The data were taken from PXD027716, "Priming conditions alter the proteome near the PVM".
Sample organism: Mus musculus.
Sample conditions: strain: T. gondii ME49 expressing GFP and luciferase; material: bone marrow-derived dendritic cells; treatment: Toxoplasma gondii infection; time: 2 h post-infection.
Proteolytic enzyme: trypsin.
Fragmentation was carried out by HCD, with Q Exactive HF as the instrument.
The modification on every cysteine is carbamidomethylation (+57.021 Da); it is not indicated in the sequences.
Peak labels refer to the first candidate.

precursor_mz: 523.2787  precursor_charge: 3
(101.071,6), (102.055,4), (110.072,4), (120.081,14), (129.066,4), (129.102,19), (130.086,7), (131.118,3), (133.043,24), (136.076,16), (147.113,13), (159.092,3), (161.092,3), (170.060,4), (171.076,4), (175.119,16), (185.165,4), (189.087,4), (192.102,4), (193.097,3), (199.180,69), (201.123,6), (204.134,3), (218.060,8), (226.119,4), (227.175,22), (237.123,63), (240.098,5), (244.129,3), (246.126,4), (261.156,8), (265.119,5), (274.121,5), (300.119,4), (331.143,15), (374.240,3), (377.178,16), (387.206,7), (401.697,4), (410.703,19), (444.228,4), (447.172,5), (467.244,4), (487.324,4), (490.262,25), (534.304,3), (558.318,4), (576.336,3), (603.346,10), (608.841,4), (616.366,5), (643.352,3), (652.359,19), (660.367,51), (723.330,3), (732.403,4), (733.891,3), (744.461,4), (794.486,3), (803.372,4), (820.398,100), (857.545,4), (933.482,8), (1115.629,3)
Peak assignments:
m/z 237.12: a2
m/z 129.10: y1-H2O
m/z 652.36: y11^2
m/z 136.08: Imm-Y
m/z 147.11: y1
m/z 261.16: y2
m/z 130.09: y1-NH3
m/z 265.12: b2
m/z 616.37: y5
m/z 447.17: int(STEE)
m/z 608.84: y10^2
m/z 102.06: Imm-E
m/z 744.46: y6
m/z 487.32: y4
m/z 857.55: y7
m/z 558.32: y9^2
m/z 374.24: y3
m/z 643.35: y11-H2O^2
m/z 733.89: y12^2
m/z 244.13: y2-NH3
m/z 1115.63: y9
Best hit: TYSTEELKELLNK - high, 99%
Elemental formula: C69H114N16O25 | Calculated monoisotopic mass: 1566.8141 Da | Error: +0.1 ppm | Share of listed intensity explained: 28% | Bond coverage: 11 of 12 | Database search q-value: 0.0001 | Source protein: E3 ubiquitin-protein ligase RNF213 (Rnf213, E9Q555) | Protein positions: 1542-1554 | Taxon: Mus musculus | Order not shown by the fragments: none
Probably co-isolated: LLCGLLSDR, 2+, precursor 523.79. Ions: y1 175.12, b2 227.18, y3 377.18, b3 387.21, b4 444.23, y4 490.26, y5 603.35, y6 660.37, y7 820.40, y8 933.48